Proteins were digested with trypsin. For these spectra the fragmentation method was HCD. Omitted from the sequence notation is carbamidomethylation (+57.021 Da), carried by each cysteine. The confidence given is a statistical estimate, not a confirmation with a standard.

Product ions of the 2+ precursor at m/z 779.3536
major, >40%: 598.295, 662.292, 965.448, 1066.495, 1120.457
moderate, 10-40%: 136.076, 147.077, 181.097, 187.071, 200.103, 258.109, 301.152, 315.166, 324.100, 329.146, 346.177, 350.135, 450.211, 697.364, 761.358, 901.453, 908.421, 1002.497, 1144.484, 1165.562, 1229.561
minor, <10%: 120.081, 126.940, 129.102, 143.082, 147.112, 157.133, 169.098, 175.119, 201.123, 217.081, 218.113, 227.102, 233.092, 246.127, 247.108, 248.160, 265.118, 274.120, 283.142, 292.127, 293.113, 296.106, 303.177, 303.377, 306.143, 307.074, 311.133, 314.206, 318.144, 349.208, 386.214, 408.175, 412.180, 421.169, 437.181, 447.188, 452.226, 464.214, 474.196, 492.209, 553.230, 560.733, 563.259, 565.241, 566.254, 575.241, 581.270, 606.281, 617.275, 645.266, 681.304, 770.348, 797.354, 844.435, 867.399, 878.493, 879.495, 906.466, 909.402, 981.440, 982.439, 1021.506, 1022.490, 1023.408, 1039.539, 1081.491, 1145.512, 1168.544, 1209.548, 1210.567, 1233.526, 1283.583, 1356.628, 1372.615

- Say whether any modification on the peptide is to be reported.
  Yes, record oxidation on M12.

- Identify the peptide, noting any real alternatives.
  AAGEYTGFVPDM(+15.99)QR - high

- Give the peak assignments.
  y1+ +R = 175.119; y2+ +Q = 303.177; y3+ +M(+15.99) = 450.211; y4+ +D = 565.241; y5+ +P = 662.292; y6+ +V = 761.358; y7+ +F = 908.421; y8+ +G = 965.448; y9+ +T = 1066.495; y10+ +Y = 1229.561; b2+ +AA = 143.082; b3+ +G = 200.103; b4+ +E = 329.146; b5+ +Y = 492.209; b8+ +TGF = 797.354; y3-CH4SO+ = 386.214; y5-CH4SO+ = 598.295; y5-NH3+ = 645.266; y6-CH4SO+ = 697.364; y7-CH4SO+ = 844.435; y8-CH4SO+ = 901.453; y9-CH4SO+ = 1002.497; y10-CH4SO+ = 1165.562; y10-H2O++ = 606.281; b4-H2O+ = 311.133; b5-H2O+ = 474.196; b6-H2O+ = 575.241; a4+ = 301.152; a5+ = 464.214; parent-H2O++ = 770.348; int(AGE) = 258.109; int(TGF) = 306.143; int(GEY) = 350.135; int(AGEY) = 421.169; imm F = 120.081; imm Y = 136.076

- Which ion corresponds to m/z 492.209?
  The peak at m/z 492.209 is b5+: the first 5 residues (AAGEY), charge 1+.

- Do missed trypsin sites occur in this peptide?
  No site was missed.

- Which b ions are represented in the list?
  b2, b3, b4, b5 and b8.

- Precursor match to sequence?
  Calculated m/z: 779.3537; error: -0.2 ppm.